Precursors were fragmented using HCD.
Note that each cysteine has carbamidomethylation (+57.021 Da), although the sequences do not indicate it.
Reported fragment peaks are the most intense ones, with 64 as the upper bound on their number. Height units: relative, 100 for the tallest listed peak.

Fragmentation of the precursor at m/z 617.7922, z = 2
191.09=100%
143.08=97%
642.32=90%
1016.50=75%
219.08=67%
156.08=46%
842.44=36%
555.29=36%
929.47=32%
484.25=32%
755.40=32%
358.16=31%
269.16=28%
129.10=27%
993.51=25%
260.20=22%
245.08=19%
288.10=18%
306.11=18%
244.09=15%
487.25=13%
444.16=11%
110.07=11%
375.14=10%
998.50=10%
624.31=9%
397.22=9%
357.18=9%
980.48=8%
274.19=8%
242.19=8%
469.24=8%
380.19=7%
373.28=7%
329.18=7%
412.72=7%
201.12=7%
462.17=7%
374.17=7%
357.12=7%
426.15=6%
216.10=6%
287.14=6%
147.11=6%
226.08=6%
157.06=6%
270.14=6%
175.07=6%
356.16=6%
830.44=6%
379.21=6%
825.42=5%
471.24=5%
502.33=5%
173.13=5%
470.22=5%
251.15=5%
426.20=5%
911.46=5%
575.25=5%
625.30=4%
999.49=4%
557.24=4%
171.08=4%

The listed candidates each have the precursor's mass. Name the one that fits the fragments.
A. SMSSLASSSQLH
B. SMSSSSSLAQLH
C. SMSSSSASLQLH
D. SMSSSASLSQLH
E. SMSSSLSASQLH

E, sequence SMSSSLSASQLH. The matched b and y ions number 9 for A, 9 for B, 9 for C, 10 for D and 12 for E.

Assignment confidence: 99%
Annotated peaks: 191.09 -> a2 | 642.32 -> y6 | 1016.50 -> y10 | 219.08 -> b2 | 156.08 -> y1 | 842.44 -> y8 | 555.29 -> y5 | 929.47 -> y9 | 484.25 -> y4 | 755.40 -> y7 | 269.16 -> y2 | 288.10 -> b3-18 | 306.11 -> b3 | 110.07 -> imm(H) | 375.14 -> b4-18 | 998.50 -> y10-18 | 624.31 -> y6-18 | 397.22 -> y3 | 380.19 -> y3-17 | 329.18 -> int. SQL | 412.72 -> y8-18^2 | 201.12 -> int. SL | 462.17 -> b5-18 | 374.17 -> int. SASQ | 216.10 -> int. SQ | 287.14 -> int. ASQ | 157.06 -> int. SS-18 | 175.07 -> int. SS | 379.21 -> y3-18 | 173.13 -> int. SL-28 | 251.15 -> y2-18 | 911.46 -> y9-18 | 575.25 -> b6-18